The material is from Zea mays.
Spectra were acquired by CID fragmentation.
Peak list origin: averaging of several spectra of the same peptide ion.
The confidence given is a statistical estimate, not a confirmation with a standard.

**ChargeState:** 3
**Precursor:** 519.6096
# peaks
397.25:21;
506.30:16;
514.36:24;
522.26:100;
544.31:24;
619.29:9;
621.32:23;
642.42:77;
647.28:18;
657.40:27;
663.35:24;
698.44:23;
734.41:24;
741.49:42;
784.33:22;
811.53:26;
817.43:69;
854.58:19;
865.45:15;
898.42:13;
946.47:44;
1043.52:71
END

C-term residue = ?
K = lysine.

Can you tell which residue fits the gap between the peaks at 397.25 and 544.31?
Delta = 147.06; match: phenylalanine (F) (residue mass 147.07).

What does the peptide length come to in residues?
13 residues.

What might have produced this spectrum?
ELASLPEC(+57.02)LFHLK, confident, 99%

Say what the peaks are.
397.25 -> y3, 522.26 -> y8(2+), 544.31 -> y4, 647.28 -> int(PEC(+57.02)LF), 657.40 -> y5, 784.33 -> int(PEC(+57.02)LFH), 817.43 -> y6, 946.47 -> y7, 1043.52 -> y8